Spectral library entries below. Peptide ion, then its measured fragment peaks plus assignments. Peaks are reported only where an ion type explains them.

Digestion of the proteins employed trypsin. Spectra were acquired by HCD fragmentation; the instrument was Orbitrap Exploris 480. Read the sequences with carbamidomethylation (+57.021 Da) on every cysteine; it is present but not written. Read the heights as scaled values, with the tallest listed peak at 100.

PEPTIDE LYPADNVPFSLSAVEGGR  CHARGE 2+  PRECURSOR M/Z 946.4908
'136.076': 11 = imm. Y
'175.119': 6 = y1
'249.159': 8 = a2
'277.154': 5 = b2
'284.124': 8 = int PAD
'289.161': 3 = y3
'357.175': 4 = int AVEG
'418.203': 4 = y4
'497.235': 31 = int PADNV
'675.339': 10 = y7
'756.359': 5 = b7-NH3
'773.384': 8 = b7
'788.426': 4 = y8
'808.413': 12 = y16++
'875.455': 3 = y9
'1119.577': 100 = y11
'1218.654': 4 = y12
'1447.723': 5 = y14
'1615.810': 6 = y16
'1616.816': 7 = y16 isotope
Match confidence: 0.90

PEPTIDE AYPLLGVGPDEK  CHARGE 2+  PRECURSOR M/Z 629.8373
'102.055': 2 = imm. E
'129.102': 8 = y1-H2O
'130.087': 3 = y1-NH3
'136.076': 41 = imm. Y
'143.118': 2 = int LG-CO
'147.113': 9 = y1
'155.082': 1 = int GP
'171.113': 2 = int LG
'183.149': 65 = int PL-CO
'207.113': 69 = a2
'211.144': 67 = int PL
'235.108': 19 = b2
'258.145': 9 = y2-H2O
'261.125': 2 = int YP
'270.109': 4 = int GPD
'276.155': 19 = y2
'324.229': 18 = int PLL
'332.160': 11 = b3
'342.132': 1 = int PDE
'381.251': 8 = int PLLG
'399.151': 2 = int GPDE
'445.241': 6 = b4
'470.227': 2 = y4-H2O
'480.320': 8 = int PLLGV
'488.235': 12 = y4
'512.787': 48 = y10++
'527.247': 4 = y5-H2O
'537.344': 3 = int PLLGVG
'545.257': 43 = y5
'594.318': 1 = y11++
'644.326': 13 = y6
'683.335': 3 = y7-H2O
'701.347': 83 = y7
'796.421': 2 = y8-H2O
'814.431': 100 = y8
'927.515': 30 = y9
'1006.563': 3 = y10-H2O
'1024.568': 67 = y10
Match confidence: 0.99

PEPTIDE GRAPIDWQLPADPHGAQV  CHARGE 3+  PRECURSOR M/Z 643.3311
'101.071': 16 = imm. Q
'159.092': 53 = imm. W
'228.135': 4 = y2-H2O
'246.145': 4 = y2
'284.126': 9 = int PAD
'285.167': 4 = b3
'300.156': 4 = y3-NH3
'398.710': 8 = b7++
'446.219': 17 = y9++
'454.228': 4 = b8-NH3++
'462.738': 5 = b8++
'491.236': 6 = int PHGAQ
'495.306': 10 = b5
'511.263': 6 = y5
'518.236': 7 = int PADPH
'519.283': 5 = b9++
'608.315': 63 = y6
'610.330': 59 = b6
'723.339': 4 = y7
'765.374': 44 = y14-NH3++
'794.384': 5 = y8
'796.411': 25 = b7
'873.420': 4 = y9-H2O
'874.420': 4 = y9-H2O isotope
'891.432': 100 = y9
'896.471': 5 = a8
'924.469': 59 = b8
'1004.522': 14 = y10
'1037.553': 26 = b9
Match confidence: 0.99

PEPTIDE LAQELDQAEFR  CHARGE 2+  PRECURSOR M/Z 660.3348
'101.071': 59 = imm. Q
'102.055': 8 = imm. E
'120.081': 6 = imm. F
'157.133': 61 = a2
'175.119': 32 = y1
'185.128': 64 = b2
'200.103': 22 = int AQ
'215.138': 10 = int EL-CO
'229.117': 5 = int LD
'230.113': 7 = int QE-CO
'240.098': 5 = int QE-H2O
'243.133': 12 = int EL
'244.093': 5 = int DQ
'258.108': 36 = int QE
'313.187': 26 = b3
'322.187': 30 = y2
'329.145': 17 = int AQE
'371.191': 7 = int QEL
'442.229': 28 = b4
'451.231': 17 = y3
'522.267': 30 = y4
'559.266': 46 = y9-H2O++
'568.272': 13 = y9++
'603.793': 7 = y10++
'633.303': 7 = y5-NH3
'650.325': 41 = y5
'748.328': 7 = y6-NH3
'765.352': 98 = y6
'878.435': 88 = y7
'989.475': 11 = y8-H2O
'1007.478': 100 = y8
'1117.528': 5 = y9-H2O
'1118.511': 22 = y9-NH3
'1135.539': 41 = y9
'1206.576': 17 = y10
Match confidence: 0.99